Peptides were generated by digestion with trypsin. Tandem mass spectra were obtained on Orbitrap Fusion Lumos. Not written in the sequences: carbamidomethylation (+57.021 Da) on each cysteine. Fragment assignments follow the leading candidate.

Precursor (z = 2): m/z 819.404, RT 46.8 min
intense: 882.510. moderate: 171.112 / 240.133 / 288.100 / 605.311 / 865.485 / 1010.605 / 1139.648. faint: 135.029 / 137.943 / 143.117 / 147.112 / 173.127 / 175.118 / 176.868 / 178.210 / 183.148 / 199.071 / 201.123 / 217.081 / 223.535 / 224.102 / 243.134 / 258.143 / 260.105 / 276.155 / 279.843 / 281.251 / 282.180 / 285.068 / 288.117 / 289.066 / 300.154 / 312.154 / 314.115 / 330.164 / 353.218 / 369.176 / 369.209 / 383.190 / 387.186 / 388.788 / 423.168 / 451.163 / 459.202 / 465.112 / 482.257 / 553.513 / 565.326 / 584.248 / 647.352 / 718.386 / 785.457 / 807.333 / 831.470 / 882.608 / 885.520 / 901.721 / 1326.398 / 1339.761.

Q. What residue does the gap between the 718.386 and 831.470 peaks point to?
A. The spacing of 113.084 matches leucine or isoleucine (L/I), whose residue mass is 113.084.

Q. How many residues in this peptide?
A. Residues: 13.

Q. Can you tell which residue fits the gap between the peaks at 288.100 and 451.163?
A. The step is 163.063; tyrosine (Y) has residue mass 163.063 and matches it.

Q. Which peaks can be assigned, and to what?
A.
y1+: 147.112
y2-H2O+: 258.143
a2+: 260.105
y2+: 276.155
b2+: 288.100
y3-H2O+: 387.186
a3+: 423.168
b3+: 451.163
y5+: 605.311
y6+: 718.386
b6+: 807.333
y7+: 831.470

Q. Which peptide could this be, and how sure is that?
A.
#1 [Acetyl]-MNYENILISIEEK [99%]

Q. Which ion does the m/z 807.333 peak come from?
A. The ion observed at m/z 807.333 is b6+. It represents the first 6 residues (MNYENI), charge 1+.

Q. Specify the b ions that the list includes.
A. b2, b3 and b6.

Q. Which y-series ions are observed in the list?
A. y1, y2, y5, y6 and y7.